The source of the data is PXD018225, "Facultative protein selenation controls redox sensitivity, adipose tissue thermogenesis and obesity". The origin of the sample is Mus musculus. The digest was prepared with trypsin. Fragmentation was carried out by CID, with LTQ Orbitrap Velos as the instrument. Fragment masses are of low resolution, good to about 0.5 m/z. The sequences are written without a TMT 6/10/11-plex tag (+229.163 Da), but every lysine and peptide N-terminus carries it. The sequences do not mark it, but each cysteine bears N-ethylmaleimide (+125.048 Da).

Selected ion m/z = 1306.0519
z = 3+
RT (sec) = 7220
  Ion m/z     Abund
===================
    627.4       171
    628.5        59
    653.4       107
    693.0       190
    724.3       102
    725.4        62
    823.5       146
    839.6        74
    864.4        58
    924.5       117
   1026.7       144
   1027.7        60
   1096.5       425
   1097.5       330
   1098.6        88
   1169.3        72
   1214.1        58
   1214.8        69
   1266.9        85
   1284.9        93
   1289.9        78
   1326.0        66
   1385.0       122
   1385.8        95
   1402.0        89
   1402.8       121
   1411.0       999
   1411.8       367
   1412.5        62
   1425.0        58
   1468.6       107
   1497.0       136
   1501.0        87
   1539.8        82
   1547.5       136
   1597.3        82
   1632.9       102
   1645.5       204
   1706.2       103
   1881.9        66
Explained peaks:
y5	627.4
y7 +PD	839.6
y10 +TSK	1385.0
y10++	693.0
y13++ +QVD	864.4
y16++ +PEV	1026.7
y19++ +GNN	1169.3
y22++ +ANQ	1326.0
y24++ +GL	1411.0
y25++ +N[+0.9840]	1468.6
y26++ +G	1497.0
y27++ +T	1547.5
y28++ +V	1597.3
y30++ +FA	1706.2
b3 +YLF	653.4
b4 +A	724.3
b5 +V	823.5
b6 +T	924.5
b8 +GN[+0.9840]	1096.5
b25++	1539.8
b27++ +PD	1645.5
y24-H2O++	1402.0
y5 13C	628.5
b8 13C	1097.5
y10 13C	1385.8
Peptide call: YLFAVTGN[+0.9840]GLANQGNNPEVQVDTSKPDILILR (0.85)
Modified residues: deamidation on N8
Formula: C169[13C]8H285N43[15N]2O54
Calculated monoisotopic mass: 3915.1148 Da
Precursor error: +4.9 ppm
Share of listed intensity explained: 74%
Backbone bonds with an ion: 14 of 31
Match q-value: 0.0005
Protein match: Glypican-4 (Gpc4, P51655)
Protein positions: 432-463
Species: Mus musculus
Precursor neutral mass: 3915.134 Da